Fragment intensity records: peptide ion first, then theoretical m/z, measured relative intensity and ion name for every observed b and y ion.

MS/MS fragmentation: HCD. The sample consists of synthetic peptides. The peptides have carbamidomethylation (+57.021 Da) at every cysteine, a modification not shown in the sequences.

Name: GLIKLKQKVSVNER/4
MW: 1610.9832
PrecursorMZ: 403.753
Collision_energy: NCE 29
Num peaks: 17
171.113 233 b2
175.119 733 y1
304.162 166 y2
352.190 67 y6++
412.292 133 b4
418.204 599 y3
443.605 466 y11+++
480.267 100 y8++
481.300 566 y12+++
517.273 233 y4
544.315 300 y9++
600.857 500 y10++
604.305 999 y5
664.904 500 y11++
703.373 366 y6
831.468 100 y7
959.527 67 y8

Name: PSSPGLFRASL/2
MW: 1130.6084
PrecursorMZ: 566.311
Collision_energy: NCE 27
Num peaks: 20
132.102 40 y1
185.092 320 b2
219.134 20 y2
272.124 390 b3
369.177 10 b4
421.730 20 b8++
426.198 10 b5
430.753 410 y8++
446.272 40 y4
457.248 30 b9++
474.269 360 y9++
500.764 80 b10++
539.282 40 b6
593.341 160 y5
706.425 80 y6
763.446 160 y7
842.452 10 b8
860.499 999 y8
947.531 430 y9
1034.563 340 y10

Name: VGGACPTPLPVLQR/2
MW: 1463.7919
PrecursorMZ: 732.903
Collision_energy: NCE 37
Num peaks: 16
157.097 50 b2
175.119 80 y1
214.119 200 b3
285.156 140 b4
303.178 40 y2
411.763 10 y7++
416.262 50 y3
445.186 20 b5
515.330 20 y4
612.383 360 y5
725.467 40 y6
822.520 579 y7
923.567 100 y8
1020.620 999 y9
1180.651 110 y10
1365.731 20 y13

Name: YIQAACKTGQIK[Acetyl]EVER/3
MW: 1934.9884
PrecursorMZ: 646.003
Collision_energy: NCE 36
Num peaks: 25
175.119 240 y1
277.155 190 b2
304.162 100 y2
351.693 30 y5++
403.230 210 y3
405.213 110 b3
408.235 20 y6++
476.250 10 b4
532.273 380 y4
547.287 10 b5
615.346 220 y10++
695.361 230 y11++
702.378 569 y5
730.880 200 y12++
766.398 210 y13++
815.462 350 y6
830.428 120 y14++
886.970 20 y15++
943.521 140 y7
1000.542 759 y8
1101.590 999 y9
1229.685 260 y10
1389.715 120 y11
1460.753 70 y12
1531.790 10 y13

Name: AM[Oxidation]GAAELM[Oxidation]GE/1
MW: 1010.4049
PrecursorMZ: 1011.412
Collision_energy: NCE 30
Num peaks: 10
219.080 340 b2
276.101 649 b3
347.138 629 b4
352.117 879 y3
418.175 370 b5
465.201 999 y4
547.218 879 b6
660.302 400 b7
793.340 250 y8
807.338 270 b8

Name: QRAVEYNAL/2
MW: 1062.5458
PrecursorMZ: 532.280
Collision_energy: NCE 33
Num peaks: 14
132.102 270 y1
203.139 300 y2
285.167 50 b2
292.661 60 b5++
317.182 20 y3
356.204 60 b3
374.193 50 b6++
431.214 100 b7++
455.272 290 b4
466.733 150 b8++
584.315 999 b5
747.378 659 b6
861.421 769 b7
932.458 230 b8

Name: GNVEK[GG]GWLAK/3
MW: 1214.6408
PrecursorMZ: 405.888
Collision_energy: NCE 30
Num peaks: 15
147.113 689 y1
166.121 30 y3++
172.072 999 b2
218.150 889 y2
259.160 10 y4++
271.140 210 b3
331.234 709 y3
400.183 60 b4
408.740 150 y6++
473.261 40 y7++
517.313 220 y4
522.795 70 y8++
574.335 969 y5
816.473 160 y6
945.515 80 y7

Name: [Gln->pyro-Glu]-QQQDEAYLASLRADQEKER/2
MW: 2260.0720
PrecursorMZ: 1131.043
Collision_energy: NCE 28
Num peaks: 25
175.119 210 y1
304.162 20 y2
368.156 20 b3
432.257 130 y3
483.183 20 b4
612.226 50 b5
616.323 20 y10++
651.842 40 y11++
683.263 80 b6
689.358 689 y5
708.384 40 y12++
789.915 40 y13++
804.385 40 y6
825.434 290 y14++
846.326 40 b7
875.422 60 y7
889.955 999 y15++
947.469 40 y16++
959.411 20 b8
1011.498 30 y17++
1030.448 20 b9
1043.987 30 b18++
1386.665 20 b12
1572.729 350 b14
1829.830 40 b16

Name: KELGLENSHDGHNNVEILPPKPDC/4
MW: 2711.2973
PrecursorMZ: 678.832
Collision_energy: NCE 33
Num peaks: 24
179.048 310 y1
258.145 30 b2
294.075 60 y2
357.168 280 y6++
371.229 40 b3
391.128 270 y3
477.892 90 b13+++
515.906 500 b14+++
519.223 50 y4
541.334 30 b5
548.929 140 b15+++
591.943 270 b16+++
616.276 210 y5
629.638 20 b17+++
659.313 50 b12++
713.329 999 y6
716.334 70 b13++
773.356 160 b14++
822.890 130 b15++
826.413 80 y7
887.411 310 b16++
939.497 10 y8
943.953 80 b17++
1068.539 30 y9

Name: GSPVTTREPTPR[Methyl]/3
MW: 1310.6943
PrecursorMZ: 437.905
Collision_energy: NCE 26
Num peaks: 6
145.061 68 b2
435.743 51 y7++
484.288 51 y4
486.267 863 y8++
535.801 474 y9++
584.328 999 y10++